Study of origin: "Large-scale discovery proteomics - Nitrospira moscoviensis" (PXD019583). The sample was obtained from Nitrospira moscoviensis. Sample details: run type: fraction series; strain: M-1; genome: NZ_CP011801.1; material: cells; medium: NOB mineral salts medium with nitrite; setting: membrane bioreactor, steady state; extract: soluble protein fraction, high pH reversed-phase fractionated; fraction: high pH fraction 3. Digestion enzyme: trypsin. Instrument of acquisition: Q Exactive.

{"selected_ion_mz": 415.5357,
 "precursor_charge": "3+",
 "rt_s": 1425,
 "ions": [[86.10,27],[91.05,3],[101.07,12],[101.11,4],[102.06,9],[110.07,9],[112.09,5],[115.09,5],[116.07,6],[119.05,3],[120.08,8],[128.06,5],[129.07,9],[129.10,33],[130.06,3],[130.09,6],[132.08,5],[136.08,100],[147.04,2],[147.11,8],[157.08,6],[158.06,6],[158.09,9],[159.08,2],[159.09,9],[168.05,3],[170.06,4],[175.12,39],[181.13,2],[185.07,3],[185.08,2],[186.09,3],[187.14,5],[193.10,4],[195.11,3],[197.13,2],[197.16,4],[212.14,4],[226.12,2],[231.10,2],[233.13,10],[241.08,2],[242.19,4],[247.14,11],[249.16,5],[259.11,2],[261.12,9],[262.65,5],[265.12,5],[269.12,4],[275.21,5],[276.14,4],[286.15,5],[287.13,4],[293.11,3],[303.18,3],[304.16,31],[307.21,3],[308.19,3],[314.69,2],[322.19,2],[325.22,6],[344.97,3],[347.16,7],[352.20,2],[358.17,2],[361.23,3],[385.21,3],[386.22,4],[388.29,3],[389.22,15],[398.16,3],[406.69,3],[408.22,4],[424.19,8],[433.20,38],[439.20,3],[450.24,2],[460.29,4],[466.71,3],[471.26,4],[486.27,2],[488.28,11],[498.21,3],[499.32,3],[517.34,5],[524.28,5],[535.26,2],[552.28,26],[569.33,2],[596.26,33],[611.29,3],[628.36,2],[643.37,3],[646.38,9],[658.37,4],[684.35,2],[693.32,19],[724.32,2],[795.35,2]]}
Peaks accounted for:
| m/z | ion |
|---|---|
| 175.12 | y(1) |
| 304.16 | y(2) |
| 433.20 | y(3) |
| 596.26 | y(4) |
| 693.32 | y(5) |
| 347.16 | y(5) 2+ |
| 276.14 | b(2) |
| 389.22 | b(3) |
| 195.11 | b(3) 2+ |
| 552.28 | b(4) |
| 158.09 | y(1)-NH3 |
| 286.15 | y(2)-H2O |
| 287.13 | y(2)-NH3 |
| 212.14 | b(2)-CH4SO |
| 259.11 | b(2)-NH3 |
| 325.22 | b(3)-CH4SO |
| 488.28 | b(4)-CH4SO |
| 535.26 | b(4)-NH3 |
| 101.11 | a(1) |
| 361.23 | a(3) |
| 524.28 | a(4) |
| 261.12 | int(M(ox)L) |
| 265.12 | int(YE-CO) |
| 293.11 | int(YE) |
| 424.19 | int(M(ox)LY) |
| 86.10 | Imm-L/I |
| 102.06 | Imm-E |
| 112.09 | Imm-R-NH3 |
| 136.08 | Imm-Y |
Rank 1: KM(ox)LYPYEER, 99%
Modifications: oxidation on M2 | Precursor error: -4.4 ppm | Share of listed intensity explained: 58% | Observed mass: 1243.585 Da | Order taken from the database: K1-M2